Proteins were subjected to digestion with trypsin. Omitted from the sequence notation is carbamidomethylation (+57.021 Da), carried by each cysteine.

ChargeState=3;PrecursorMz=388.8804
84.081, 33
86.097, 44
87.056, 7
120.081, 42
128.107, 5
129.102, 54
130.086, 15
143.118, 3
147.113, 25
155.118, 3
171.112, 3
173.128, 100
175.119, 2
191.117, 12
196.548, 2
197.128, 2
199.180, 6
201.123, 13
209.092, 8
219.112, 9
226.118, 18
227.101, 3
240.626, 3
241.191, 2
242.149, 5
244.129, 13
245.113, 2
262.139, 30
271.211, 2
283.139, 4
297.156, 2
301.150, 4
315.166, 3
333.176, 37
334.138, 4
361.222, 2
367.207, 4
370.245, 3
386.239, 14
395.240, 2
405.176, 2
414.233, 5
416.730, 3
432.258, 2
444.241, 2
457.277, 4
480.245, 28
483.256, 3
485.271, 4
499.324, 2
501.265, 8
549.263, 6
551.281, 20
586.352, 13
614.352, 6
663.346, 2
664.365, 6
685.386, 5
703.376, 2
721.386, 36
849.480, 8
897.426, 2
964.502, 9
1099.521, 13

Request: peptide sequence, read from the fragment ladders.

With a charge of 3+, the precursor at m/z 388.8804 amounts to 1163.619 Da as a neutral molecule.

y series, read from the C-terminus, beginning at water plus a proton (19.018):
y1 147.113: +128.095 = K
y2 262.139: +115.026 = D
y3 333.176: +71.037 = A
y4 480.245: +147.069 = F
y5 551.281: +71.036 = A
y6 664.365: +113.084 = L/I
y7 721.386: +57.021 = G
y8 849.480: +128.094 = K
y9 964.502: +115.022 = D
Last y -> MH+ (whole peptide): 200.12 = a gap (could be L/I + S, or T + V, in either order)

b series read N-terminus first; origin at a proton (1.007):
b2 201.123: +200.116 = a gap (could be L/I + S, or T + V, in either order)
b4 444.241: +243.118 = a gap (could be D + K, or G + W, or R + S, in either order)
b5 501.265: +57.024 = G
b6 614.352: +113.087 = L/I
b7 685.386: +71.034 = A

These steps get as far as [200.116 Da]DKGLAFADK, leaving the gaps open. I and L are not distinguished.

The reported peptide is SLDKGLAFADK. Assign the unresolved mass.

Gap 200.116 -> SL (200.116)
The peptide's calculated mass is 1163.619 Da.

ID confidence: firm, 99%
Peaks accounted for: a2 (173.128); y1-H2O (129.102); imm L/I (86.097); imm F (120.081); y3 (333.176); y7 (721.386); imm K-NH3 (84.081); y2 (262.139); y4 (480.245); y1 (147.113); y5 (551.281); y1-NH3 (130.086); y2-H2O (244.129); a6 (586.352); b2 (201.123); internal-AF-CO (191.117); y9 (964.502); internal-AF (219.112); b5 (501.265); y8 (849.480); y6 (664.365); b6 (614.352); internal-GLA (242.149); internal-LDKG (414.233); b7 (685.386); internal-FAD (334.138); internal-DKG (301.150); internal-KGLA (370.245); b5-H2O (483.256); internal-GL-CO (143.118); y3-H2O (315.166); y4^2+ (240.626); internal-GL (171.112); b8^2+ (416.730); y7-H2O (703.376); y2-NH3 (245.113); b4 (444.241); internal-AFAD (405.176)